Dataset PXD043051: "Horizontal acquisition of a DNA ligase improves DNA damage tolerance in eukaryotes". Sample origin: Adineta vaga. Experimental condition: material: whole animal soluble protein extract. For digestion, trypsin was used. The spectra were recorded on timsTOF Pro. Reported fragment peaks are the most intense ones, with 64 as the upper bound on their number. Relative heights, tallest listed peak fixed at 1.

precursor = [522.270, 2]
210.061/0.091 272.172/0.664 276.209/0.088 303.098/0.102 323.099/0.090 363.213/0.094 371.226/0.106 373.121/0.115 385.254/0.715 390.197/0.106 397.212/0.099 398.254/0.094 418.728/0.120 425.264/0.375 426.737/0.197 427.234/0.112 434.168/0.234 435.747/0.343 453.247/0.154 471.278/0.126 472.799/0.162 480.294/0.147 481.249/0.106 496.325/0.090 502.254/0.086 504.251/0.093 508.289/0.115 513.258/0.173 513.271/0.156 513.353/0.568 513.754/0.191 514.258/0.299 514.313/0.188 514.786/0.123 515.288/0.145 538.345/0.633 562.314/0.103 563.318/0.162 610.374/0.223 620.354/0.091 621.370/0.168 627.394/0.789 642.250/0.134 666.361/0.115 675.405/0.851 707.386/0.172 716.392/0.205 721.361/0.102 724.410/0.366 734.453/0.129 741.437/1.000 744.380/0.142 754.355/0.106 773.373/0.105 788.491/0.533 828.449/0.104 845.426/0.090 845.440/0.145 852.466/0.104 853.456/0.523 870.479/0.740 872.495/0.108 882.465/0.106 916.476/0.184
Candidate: [Acetyl]-MENNKLPR
Confidence: high, 99%
Explained intensity: 49% | Bonds covered: 6 of 7 | Observed mass: 1042.525 Da
Fragment matches:
mz,ion
272.17,y2
385.25,y3
513.35,y4
627.39,y5
741.44,y6
371.23,y6(2+)
870.48,y7
435.75,y7(2+)
303.10,b2
496.33,y4-NH3
610.37,y5-NH3
724.41,y6-NH3
852.47,y7-H2O
853.46,y7-NH3
426.74,y7-H2O(2+)
427.23,y7-NH3(2+)
642.25,b5-NH3
754.36,b6-H2O
513.26,p-H2O(2+)
513.75,p-NH3(2+)